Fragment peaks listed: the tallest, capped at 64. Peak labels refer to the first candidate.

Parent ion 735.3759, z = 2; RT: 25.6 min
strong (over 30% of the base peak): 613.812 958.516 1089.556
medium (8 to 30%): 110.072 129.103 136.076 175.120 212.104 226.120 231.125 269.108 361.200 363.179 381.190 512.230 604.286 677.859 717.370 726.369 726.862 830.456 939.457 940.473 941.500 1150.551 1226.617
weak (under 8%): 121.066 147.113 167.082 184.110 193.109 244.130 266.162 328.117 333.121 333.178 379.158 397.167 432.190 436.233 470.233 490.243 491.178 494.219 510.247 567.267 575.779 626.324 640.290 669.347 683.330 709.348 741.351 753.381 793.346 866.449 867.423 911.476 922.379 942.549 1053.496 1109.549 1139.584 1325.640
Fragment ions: 110.072 (immonium H) | 175.120 (y1) | 226.120 (b2-H2O) | 244.130 (b2) | 266.162 (KH internal) | 269.108 (HM internal) | 361.200 (y2) | 363.179 (b3-H2O) | 381.190 (b3) | 397.167 (HMQ internal) | 490.243 (y3) | 494.219 (b4-H2O) | 512.230 (b4) | 604.286 (y4) | 613.812 (y9^2+) | 640.290 (b5) | 669.347 (y10-NH3^2+) | 677.859 (y10^2+) | 717.370 (y5) | 726.369 (p-H2O^2+) | 726.862 (p-NH3^2+) | 753.381 (b6) | 830.456 (y6) | 958.516 (y7) | 1089.556 (y8) | 1109.549 (b9) | 1226.617 (y9)
Best candidate: DKHMQLLNEWR
P(correct): 99%
Runners-up: -
Mods: none
Theoretical neutral mass: 1468.7245 Da
Bonds covered: 10 of 10
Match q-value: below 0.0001
From protein: Cytochrome C (C3Y92_18545, A0A4P6I522)
Location: 52-62
Measured neutral mass: 1468.737 Da
Order taken from the database: none

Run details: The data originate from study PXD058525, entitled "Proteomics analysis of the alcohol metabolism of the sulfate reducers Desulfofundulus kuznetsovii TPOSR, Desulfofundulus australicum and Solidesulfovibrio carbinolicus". Sample details: material: cells; genotype: wild type; treatment: electron donor: methanol; dose: 20 mM; medium: sulfate basal medium with cobalt and vitamin B12; time: mid-exponential phase. The protein sample was treated with trypsin for digestion. Setup: Orbitrap Exploris 480, HCD.